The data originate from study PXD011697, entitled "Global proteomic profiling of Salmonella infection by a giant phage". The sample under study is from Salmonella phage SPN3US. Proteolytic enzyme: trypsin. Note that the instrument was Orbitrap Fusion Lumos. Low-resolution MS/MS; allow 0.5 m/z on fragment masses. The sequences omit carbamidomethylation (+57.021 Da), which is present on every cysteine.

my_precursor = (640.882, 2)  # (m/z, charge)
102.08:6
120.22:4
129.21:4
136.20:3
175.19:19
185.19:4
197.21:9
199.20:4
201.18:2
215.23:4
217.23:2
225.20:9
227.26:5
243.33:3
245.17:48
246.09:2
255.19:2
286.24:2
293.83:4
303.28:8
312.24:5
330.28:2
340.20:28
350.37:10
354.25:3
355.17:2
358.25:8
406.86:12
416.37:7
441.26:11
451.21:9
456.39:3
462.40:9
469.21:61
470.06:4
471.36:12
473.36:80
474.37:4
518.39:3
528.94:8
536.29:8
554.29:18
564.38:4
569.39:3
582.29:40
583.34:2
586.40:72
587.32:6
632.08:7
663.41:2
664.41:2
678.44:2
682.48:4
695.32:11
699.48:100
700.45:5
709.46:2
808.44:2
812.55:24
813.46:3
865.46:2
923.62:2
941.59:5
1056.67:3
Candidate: (pyro)-QLDEILLGLKR (confident, 99%)
Elemental formula: C58H101N15O17 | Matched intensity: 83% | Measured neutral mass: 1279.749 Da | Stretches of unproven order: Q1-L2
Explained peaks:
102.08:6 "n/a"
120.22:4 "n/a"
129.21:4 "n/a"
136.20:3 "n/a"
175.19:19 "y1"
185.19:4 "n/a"
197.21:9 "a2"
199.20:4 "n/a"
201.18:2 "n/a"
215.23:4 "n/a"
217.23:2 "n/a"
225.20:9 "b2"
227.26:5 "n/a"
243.33:3 "n/a"
245.17:48 "n/a"
246.09:2 "n/a"
255.19:2 "n/a"
286.24:2 "y2-NH3"
293.83:4 "y5++"
303.28:8 "y2"
312.24:5 "a3"
330.28:2 "n/a"
340.20:28 "b3"
350.37:10 "y6++"
354.25:3 "n/a"
355.17:2 "n/a"
358.25:8 "n/a"
406.86:12 "y7++"
416.37:7 "y3"
441.26:11 "a4"
451.21:9 "b4-H2O"
456.39:3 "y4-NH3"
462.40:9 "y8-H2O++"
469.21:61 "b4"
470.06:4 "b4 M+1"
471.36:12 "y8++"
473.36:80 "y4"
474.37:4 "y4 M+1"
518.39:3 "n/a"
528.94:8 "y9++"
536.29:8 "n/a"
554.29:18 "a5"
564.38:4 "b5-H2O"
569.39:3 "y5-NH3"
582.29:40 "b5"
583.34:2 "b5 M+1"
586.40:72 "y5"
587.32:6 "y5 M+1"
632.08:7 "prec-H2O++"
663.41:2 "n/a"
664.41:2 "n/a"
678.44:2 "b6-NH3"
682.48:4 "y6-NH3"
695.32:11 "b6"
699.48:100 "y6"
700.45:5 "y6 M+1"
709.46:2 "n/a"
808.44:2 "b7"
812.55:24 "y7"
813.46:3 "y7 M+1"
865.46:2 "b8"
923.62:2 "y8-H2O"
941.59:5 "y8"
1056.67:3 "y9"